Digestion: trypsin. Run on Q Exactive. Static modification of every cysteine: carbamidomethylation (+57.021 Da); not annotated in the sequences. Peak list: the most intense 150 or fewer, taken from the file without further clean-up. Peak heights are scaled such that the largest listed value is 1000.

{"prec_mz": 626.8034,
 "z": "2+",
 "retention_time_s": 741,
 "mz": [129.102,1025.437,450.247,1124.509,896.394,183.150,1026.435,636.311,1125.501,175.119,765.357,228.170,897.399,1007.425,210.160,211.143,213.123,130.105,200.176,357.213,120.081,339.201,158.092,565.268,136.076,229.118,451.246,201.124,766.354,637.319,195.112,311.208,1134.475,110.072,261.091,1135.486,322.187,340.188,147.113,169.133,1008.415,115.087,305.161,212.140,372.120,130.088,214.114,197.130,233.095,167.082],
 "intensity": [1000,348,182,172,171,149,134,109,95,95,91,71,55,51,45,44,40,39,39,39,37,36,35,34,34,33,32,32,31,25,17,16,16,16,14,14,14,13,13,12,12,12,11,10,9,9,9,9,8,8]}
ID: KVEMEADQFR - firm, 99%
PTMs: none | Molecular formula: C53H85N15O18S | Precursor error: +0.4 ppm | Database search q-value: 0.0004
Ion assignments: 175.119 is y1; 322.187 is y2; 450.247 is y3; 565.268 is y4; 636.311 is y5; 765.357 is y6; 896.394 is y7; 1025.437 is y8; 1124.509 is y9; 228.170 is b2; 357.213 is b3; 158.092 is y1-17; 305.161 is y2-17; 1007.425 is y8-18; 1008.415 is y8-17; 210.160 is b2-18; 211.143 is b2-17; 339.201 is b3-18; 340.188 is b3-17; 200.176 is a2; 201.124 is internal VE-28; 229.118 is internal VE; 233.095 is internal EM-28; 261.091 is internal EM; 120.081 is immonium F; 451.246 is y3 M+1; 637.319 is y5 M+1; 766.354 is y6 M+1; 897.399 is y7 M+1; 1026.435 is y8 M+1